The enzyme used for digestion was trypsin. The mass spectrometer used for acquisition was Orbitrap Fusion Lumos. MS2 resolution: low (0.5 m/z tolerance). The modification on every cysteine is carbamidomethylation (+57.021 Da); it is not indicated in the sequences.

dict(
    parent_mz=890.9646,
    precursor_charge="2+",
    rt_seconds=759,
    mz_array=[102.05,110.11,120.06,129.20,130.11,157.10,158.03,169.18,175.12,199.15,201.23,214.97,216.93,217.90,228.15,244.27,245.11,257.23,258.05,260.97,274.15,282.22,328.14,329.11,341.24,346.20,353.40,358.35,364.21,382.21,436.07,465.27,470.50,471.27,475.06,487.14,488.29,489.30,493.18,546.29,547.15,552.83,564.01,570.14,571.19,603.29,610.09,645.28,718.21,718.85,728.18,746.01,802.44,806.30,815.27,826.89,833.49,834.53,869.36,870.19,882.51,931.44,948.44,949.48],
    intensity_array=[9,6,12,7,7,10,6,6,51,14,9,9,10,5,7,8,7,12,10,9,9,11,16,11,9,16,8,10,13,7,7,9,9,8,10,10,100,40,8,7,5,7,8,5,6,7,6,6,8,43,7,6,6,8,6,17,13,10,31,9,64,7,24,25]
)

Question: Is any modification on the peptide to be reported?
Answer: No, none to report.

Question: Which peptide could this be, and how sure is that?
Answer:
  ESEFALRPTFDLTVR (confidence 99%)

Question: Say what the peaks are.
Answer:
a1 102.05
Imm-F 120.06
y1-H2O 157.10
y1 175.12
b2-H2O 199.15
b2 216.93
y2-NH3 257.23
y2 274.15
b3-H2O 328.14
b3 346.20
a4 465.27
b4-H2O or y8++ 475.06
y4 488.29
y4 13C 489.30
b4 493.18
b5-H2O 546.29
y9++ 552.83
y5 603.29
y12++ 718.85
b7-H2O 815.27
b7 833.49
y8-NH3 931.44
y8 948.44

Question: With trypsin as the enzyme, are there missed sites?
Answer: No missed cleavages.

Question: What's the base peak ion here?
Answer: The signal at m/z 488.29 is annotated y4: the last 4 residues (LTVR), charge 1+.

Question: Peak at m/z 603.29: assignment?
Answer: That's y5 at m/z 603.29, in other words the last 5 residues (DLTVR), charge 1+.